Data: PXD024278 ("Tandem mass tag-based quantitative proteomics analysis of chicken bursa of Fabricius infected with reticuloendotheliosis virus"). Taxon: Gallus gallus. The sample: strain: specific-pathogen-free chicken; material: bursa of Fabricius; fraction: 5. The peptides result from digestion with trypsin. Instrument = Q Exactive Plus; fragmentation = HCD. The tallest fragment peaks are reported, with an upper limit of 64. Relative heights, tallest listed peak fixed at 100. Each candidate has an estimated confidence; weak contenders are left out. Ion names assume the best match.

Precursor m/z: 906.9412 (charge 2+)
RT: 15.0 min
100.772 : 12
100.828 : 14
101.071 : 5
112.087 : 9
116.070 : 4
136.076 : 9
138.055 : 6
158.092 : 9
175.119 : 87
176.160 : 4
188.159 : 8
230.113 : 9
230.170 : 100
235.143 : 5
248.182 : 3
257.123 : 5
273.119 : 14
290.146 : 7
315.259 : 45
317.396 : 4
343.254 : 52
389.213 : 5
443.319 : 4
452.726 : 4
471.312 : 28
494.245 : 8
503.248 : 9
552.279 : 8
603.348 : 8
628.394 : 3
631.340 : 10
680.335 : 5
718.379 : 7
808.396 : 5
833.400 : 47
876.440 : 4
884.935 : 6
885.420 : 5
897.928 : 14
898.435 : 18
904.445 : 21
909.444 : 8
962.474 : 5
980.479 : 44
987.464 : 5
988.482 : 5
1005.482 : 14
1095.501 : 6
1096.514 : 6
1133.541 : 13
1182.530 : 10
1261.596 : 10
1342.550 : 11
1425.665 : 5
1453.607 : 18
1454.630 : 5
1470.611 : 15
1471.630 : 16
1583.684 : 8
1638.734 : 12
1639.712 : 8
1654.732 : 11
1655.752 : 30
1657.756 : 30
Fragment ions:
- y1 +R, 175.119
- y2 +D, 290.146
- y3 +V, 389.213
- y4 +Y, 552.279
- y5 +Q, 680.335
- y6 +Q, 808.396
- y7 +T, 909.444
- y8 +A, 980.479
- y9 +D, 1095.501
- y10 +S, 1182.530
- y11 +C(+57.02), 1342.550
- y12 +Q, 1470.611
- b1 +(+229.16)-I, 343.254
- b2 +Q, 471.312
- b3 +C(+57.02), 631.340
- b4 +S, 718.379
- b5 +D, 833.400
- b6 +A, 904.445
- b7 +T, 1005.482
- b8 +Q, 1133.541
- b9 +Q, 1261.596
- b12 +YVD, 1638.734
- y1-NH3, 158.092
- y2-NH3, 273.119
- y8-H2O, 962.474
- y12-NH3, 1453.607
- b7-H2O, 987.464
- a1, 315.259
- a2, 443.319
- a3, 603.348
- a6, 876.440
- parent-H2O++, 897.928
- parent-NH3++, 898.435
- TQ internal, 230.113
- QQ internal, 257.123
- imm Q, 101.071
- imm R-NH3, 112.087
- imm Y, 136.076
- intact tag, 230.170
Peptide matches:
- (+229.16)-IQC(+57.02)SDATQQYVDR, 0.99
Chemical formula: C72[13C]4H122N21[15N]O27S | Calculated monoisotopic mass: 1811.8675 Da | Precursor error: +0.2 ppm | Matched intensity: 76% | Backbone bonds with an ion: 12 of 12 | Source protein: heme oxygenase (biliverdin-producing) (HMOX2, A0A8V0YZF8) | Species: Gallus gallus | Precursor neutral mass: 1811.868 Da